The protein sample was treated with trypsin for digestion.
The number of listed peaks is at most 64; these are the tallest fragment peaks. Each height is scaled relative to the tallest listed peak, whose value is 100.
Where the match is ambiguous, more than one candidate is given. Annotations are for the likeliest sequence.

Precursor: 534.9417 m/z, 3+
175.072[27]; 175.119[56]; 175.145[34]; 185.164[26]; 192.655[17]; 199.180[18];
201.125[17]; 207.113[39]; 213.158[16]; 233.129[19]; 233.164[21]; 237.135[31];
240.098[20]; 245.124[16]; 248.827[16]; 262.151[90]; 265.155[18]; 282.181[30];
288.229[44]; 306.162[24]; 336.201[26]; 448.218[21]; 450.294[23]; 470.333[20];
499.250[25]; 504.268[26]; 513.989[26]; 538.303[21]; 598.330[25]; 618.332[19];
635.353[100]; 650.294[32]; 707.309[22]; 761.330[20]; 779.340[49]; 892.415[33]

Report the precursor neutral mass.
1601.803 Da. Working: subtract the proton mass 1.00728 from the m/z, then multiply by 3.

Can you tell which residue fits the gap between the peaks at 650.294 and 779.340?
A difference of 129.046 is observed; it matches glutamate (E), residue mass 129.043.

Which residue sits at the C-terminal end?
R, that is, arginine.

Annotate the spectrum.
y1 +R 175.119, y2 +M 306.162, y5 +SEQ 650.294, y6 +E 779.340, y7 +I 892.415, b4 499.250, b5 +V 598.330, y6-H2O 761.330

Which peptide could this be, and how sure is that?
QIEQVLIESEQMR (99%)